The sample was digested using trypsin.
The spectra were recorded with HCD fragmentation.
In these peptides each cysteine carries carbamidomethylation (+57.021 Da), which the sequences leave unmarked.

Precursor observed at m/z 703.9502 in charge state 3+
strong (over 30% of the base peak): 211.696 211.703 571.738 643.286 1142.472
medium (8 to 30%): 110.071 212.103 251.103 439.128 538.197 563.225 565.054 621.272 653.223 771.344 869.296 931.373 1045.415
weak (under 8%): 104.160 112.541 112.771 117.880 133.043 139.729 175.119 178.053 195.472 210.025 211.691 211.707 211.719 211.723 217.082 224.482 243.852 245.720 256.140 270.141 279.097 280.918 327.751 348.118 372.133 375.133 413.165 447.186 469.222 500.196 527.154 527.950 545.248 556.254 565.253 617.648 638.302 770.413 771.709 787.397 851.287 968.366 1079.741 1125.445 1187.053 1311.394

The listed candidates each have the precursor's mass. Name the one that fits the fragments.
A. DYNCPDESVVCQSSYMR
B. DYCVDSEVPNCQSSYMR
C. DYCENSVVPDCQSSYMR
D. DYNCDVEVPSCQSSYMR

Answer: B

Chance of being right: 0.99
What each peak is: 133.043 immonium C(cam) | 175.119 y1 | 212.103 internal PN | 217.082 internal SE | 251.103 a2 | 279.097 b2 | 372.133 internal PNC | 375.133 internal CVD | 439.128 b3 | 469.222 y3 | 538.197 b4 | 556.254 y4 | 563.225 y9-NH3^2 | 571.738 y9^2 | 621.272 y10^2 | 643.286 y5 | 653.223 b5 | 771.344 y6 | 851.287 b7-H2O | 869.296 b7 | 931.373 y7 | 968.366 b8 | 1045.415 y8 | 1125.445 y9-NH3 | 1142.472 y9